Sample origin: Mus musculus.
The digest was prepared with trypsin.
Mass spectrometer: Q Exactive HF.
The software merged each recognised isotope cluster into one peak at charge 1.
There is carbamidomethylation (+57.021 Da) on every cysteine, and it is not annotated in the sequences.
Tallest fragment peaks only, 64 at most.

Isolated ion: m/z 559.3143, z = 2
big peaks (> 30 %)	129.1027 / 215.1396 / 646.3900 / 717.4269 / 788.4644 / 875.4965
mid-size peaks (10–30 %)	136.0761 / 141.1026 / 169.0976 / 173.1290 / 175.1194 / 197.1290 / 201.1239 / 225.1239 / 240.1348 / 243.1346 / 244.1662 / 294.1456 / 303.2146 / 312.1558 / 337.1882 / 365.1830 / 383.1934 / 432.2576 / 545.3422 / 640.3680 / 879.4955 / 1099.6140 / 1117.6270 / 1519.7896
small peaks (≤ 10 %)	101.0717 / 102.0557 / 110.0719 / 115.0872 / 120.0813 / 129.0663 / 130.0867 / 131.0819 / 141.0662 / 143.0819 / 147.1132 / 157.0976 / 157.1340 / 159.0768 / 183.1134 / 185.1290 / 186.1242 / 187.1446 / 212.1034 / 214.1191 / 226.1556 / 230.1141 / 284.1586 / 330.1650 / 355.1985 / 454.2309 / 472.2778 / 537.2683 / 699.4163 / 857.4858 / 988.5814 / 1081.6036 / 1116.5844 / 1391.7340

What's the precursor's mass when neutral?
M = (m/z − 1.00728) × 2 = 1116.614 Da.

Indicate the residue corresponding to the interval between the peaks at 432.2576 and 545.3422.
The gap comes to 113.0846. The residue that fits is leucine or isoleucine (L/I), residue mass 113.0841.

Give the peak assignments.
175.1194 = y(1); 303.2146 = y(2); 432.2576 = y(3); 545.3422 = y(4); 646.3900 = y(5); 717.4269 = y(6); 788.4644 = y(7); 875.4965 = y(8); 988.5814 = y(9); 243.1346 = b(2); 330.1650 = b(3); 699.4163 = y(6)-18; 857.4858 = y(8)-18; 225.1239 = b(2)-18; 312.1558 = b(3)-18; 383.1934 = b(4)-18; 454.2309 = b(5)-18; 102.0557 = a(1); 215.1396 = a(2); 1117.6270 = precursor; 115.0872 = int AA-28; 131.0819 = int SA-28; 141.0662 = int SA-18; 143.0819 = int AA; 159.0768 = int SA; 173.1290 = int LS-28; 183.1134 = int LS-18; 201.1239 = int LS; 212.1034 = int SAA-18; 230.1141 = int SAA; 472.2778 = int TLEK

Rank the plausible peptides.
ELSAATLEKR
Certainty: very strong, 99%
Could also be: none found

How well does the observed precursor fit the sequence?
By calculation the m/z is 559.3142, which means an error of +0.1 ppm.

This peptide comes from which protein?
Surfeit locus protein 6 (Surf6, P70279), residues 134 to 143.

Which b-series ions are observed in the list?
b2 and b3.

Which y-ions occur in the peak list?
y1, y2, y3, y4, y5, y6, y7, y8 and y9.